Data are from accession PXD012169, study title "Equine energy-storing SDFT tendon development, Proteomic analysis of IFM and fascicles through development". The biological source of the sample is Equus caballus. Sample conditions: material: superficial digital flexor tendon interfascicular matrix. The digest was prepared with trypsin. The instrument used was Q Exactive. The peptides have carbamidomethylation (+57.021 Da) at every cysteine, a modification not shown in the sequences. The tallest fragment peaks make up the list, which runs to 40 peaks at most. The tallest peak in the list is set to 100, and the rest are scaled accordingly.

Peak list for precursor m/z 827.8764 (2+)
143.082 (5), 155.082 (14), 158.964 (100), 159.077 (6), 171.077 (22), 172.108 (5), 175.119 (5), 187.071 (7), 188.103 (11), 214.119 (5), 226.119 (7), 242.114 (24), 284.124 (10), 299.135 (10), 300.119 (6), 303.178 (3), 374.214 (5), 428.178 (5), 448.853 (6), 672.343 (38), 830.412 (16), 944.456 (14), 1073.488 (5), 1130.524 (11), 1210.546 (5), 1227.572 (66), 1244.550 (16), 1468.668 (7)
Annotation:
175.119 y1
303.178 y3
374.214 y4
672.343 y7
830.412 y9
944.456 y10
1073.488 y11
1130.524 y12
1227.572 y13
1468.668 y16
187.071 b2
300.119 b3
428.178 b5
1210.546 y13-NH3
159.077 a2
143.082 int. P(+15.99)G-CO
155.082 int. PG
171.077 int. P(+15.99)G
226.119 int. GAP
242.114 int. P(+15.99)GA
284.124 int. PGE
299.135 int. P(+15.99)GQ
Best hit: GEP(+15.99)GAPGENGTP(+15.99)GQAGAR (prob. 70%)
Precursor neutral mass: 1653.738 Da